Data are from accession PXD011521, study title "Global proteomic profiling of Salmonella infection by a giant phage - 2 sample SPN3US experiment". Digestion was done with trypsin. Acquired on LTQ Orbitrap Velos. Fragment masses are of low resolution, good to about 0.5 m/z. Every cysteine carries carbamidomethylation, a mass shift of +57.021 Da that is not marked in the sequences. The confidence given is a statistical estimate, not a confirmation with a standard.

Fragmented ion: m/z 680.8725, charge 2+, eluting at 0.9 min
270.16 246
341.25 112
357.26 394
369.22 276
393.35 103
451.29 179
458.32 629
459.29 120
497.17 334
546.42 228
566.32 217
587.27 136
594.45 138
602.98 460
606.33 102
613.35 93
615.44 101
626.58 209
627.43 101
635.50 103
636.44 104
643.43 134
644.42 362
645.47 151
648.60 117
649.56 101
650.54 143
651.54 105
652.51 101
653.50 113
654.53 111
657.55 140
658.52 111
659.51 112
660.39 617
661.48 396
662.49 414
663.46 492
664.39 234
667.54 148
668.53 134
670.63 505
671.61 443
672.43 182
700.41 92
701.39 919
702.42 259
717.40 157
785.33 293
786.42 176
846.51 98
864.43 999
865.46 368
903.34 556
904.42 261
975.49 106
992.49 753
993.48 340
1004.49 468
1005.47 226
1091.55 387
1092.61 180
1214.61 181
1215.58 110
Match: GVIVQYGGQ(+0.98)TPLK
Conf.: 99%
Theoretical neutral mass: 1359.7398 Da
Mass error: -6.9 ppm
Matched intensity: 63%
Bond coverage: 10 of 12
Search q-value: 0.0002
Precursor neutral mass: 1359.730 Da
Order not shown by the fragments: G1-V2, P11-L12
Annotated peaks:
270.16 246 b3+
341.25 112 a4+
357.26 394 y3+
369.22 276 b4+
393.35 103 none
451.29 179 none
458.32 629 y4+
459.29 120 y4+ iso1
497.17 334 b5+ or y9++
546.42 228 y10++
566.32 217 none
587.27 136 y5+
594.45 138 none
602.98 460 y11++
606.33 102 none
613.35 93 none
615.44 101 none
626.58 209 none
627.43 101 none
635.50 103 none
636.44 104 none
643.43 134 b6-NH3+ or y12-H2O++
644.42 362 y6+
645.47 151 y6+ iso1
648.60 117 none
649.56 101 none
650.54 143 none
651.54 105 none
652.51 101 none
653.50 113 none
654.53 111 none
657.55 140 none
658.52 111 none
659.51 112 none
660.39 617 b6+
661.48 396 none
662.49 414 none
663.46 492 none
664.39 234 none
667.54 148 none
668.53 134 none
670.63 505 none
671.61 443 none
672.43 182 none
700.41 92 b7-NH3+
701.39 919 y7+
702.42 259 y7+ iso1
717.40 157 b7+
785.33 293 none
786.42 176 none
846.51 98 none
864.43 999 y8+
865.46 368 y8+ iso1
903.34 556 b9+
904.42 261 b9+ iso1
975.49 106 y9-NH3+
992.49 753 y9+
993.48 340 y9+ iso1
1004.49 468 b10+
1005.47 226 b10+ iso1
1091.55 387 y10+
1092.61 180 y10+ iso1
1214.61 181 b12+
1215.58 110 b12+ iso1